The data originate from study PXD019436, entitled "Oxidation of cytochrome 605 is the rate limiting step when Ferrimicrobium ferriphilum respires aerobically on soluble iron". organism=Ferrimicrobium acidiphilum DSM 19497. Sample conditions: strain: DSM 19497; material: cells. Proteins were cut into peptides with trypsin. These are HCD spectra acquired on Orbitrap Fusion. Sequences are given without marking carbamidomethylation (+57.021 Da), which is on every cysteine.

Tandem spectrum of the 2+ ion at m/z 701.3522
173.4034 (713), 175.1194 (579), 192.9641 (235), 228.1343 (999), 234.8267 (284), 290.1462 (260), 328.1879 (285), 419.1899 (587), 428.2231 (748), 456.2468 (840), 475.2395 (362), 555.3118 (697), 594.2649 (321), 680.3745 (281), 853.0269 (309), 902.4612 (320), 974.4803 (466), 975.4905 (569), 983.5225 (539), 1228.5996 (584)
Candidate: GRVDVLEVDEDR - good
Modified residues: none
Bond coverage: 4 of 11
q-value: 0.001
Source protein: UvrABC system protein A (uvrA, A0A0D8FX64)
Marked peaks:
ion	m/z
y1	175.1194
y2	290.1462
internal-DVL	328.1879
y3	419.1899
b4	428.2231
y8	974.4803
y8 isotope	975.4905
b9	983.5225